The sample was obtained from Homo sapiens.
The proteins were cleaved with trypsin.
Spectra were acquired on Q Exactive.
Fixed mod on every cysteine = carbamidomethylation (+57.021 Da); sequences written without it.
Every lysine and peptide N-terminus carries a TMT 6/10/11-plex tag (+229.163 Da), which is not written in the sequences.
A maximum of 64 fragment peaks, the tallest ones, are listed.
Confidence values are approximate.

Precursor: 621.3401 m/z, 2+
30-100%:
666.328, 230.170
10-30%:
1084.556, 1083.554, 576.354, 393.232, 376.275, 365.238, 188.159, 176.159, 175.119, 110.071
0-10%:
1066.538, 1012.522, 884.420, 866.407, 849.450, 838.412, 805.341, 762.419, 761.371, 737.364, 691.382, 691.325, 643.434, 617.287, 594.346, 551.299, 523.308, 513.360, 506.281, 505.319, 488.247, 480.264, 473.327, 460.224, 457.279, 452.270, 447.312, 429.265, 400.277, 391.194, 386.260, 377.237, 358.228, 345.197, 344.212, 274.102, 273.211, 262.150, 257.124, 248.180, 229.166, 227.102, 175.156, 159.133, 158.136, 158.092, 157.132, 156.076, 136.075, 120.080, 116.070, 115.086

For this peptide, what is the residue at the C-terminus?
K, that is, lysine.

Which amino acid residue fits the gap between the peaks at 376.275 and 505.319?
The spacing comes out at 129.044. That corresponds to glutamate (E), residue mass 129.043.

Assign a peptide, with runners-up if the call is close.
YSADAEK, 0.99

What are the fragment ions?
376.275: y1 +K
505.319: y2 +E
576.354: y3 +A
691.382: y4 +D
762.419: y5 +A
849.450: y6 +S
393.232: b1 +Y
480.264: b2 +S
551.299: b3 +A
666.328: b4 +D
737.364: b5 +A
866.407: b6 +E
365.238: a1
452.270: a2
523.308: a3
838.412: a6
274.102: internal SAD
136.075: immonium Y
230.170: intact tag

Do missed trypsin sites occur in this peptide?
Count: 0.